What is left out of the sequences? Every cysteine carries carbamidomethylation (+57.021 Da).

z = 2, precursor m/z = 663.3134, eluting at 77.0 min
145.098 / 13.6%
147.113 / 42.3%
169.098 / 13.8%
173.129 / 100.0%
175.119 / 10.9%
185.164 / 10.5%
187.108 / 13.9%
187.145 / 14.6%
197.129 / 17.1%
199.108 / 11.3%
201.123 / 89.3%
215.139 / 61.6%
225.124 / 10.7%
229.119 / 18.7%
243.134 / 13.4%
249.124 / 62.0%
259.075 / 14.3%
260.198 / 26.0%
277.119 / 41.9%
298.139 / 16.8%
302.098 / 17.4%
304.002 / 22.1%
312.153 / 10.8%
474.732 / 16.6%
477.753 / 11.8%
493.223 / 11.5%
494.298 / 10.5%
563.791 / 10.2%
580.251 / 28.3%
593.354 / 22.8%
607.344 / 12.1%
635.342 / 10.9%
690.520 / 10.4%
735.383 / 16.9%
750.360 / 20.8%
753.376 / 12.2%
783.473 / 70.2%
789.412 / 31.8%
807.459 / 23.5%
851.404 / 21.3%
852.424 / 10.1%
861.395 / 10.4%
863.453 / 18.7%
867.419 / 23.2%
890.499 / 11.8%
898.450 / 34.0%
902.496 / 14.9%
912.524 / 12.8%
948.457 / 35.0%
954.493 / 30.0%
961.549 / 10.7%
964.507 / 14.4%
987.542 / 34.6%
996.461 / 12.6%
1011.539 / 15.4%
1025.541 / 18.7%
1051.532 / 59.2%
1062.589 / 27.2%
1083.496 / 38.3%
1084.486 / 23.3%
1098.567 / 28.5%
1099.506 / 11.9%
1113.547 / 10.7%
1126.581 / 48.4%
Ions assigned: 147.113: y1 +K; 260.198: y2 +L; 753.376: y5 +CFW; 867.419: y6 +N; 996.461: y7 +E; 1083.496: y8 +S; 243.134: b2 +EL; 225.124: b2-H2O; 312.153: b3-H2O; 215.139: a2
Possible peptides:
* ELSENCFWLK (0.99)
Modifications: only the fixed ones
Formula: C60H88N14O18S
Calculated monoisotopic mass: 1324.6122 Da
Precursor mass error: +0.1 ppm
Cleavages seen: 6 of 9
Source protein: Protein diaphanous homolog 2 (DIAPH2, A0A3Q1MNK0)
Organism: Bos taurus
Probable second peptide in the scan: TVTAM[+15.9949]DVVYALK (2+, m/z 663.85): 201.123: b2; 494.298: y4; 807.459: y7; 954.493: y8; 1025.541: y9; 1126.581: y10

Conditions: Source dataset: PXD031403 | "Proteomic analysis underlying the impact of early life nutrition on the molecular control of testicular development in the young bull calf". The biological source of the sample is Bos taurus. Sample conditions: material: testes parenchyma. Cleaved with trypsin. Tandem mass spectra were obtained on Q Exactive by means of HCD fragmentation.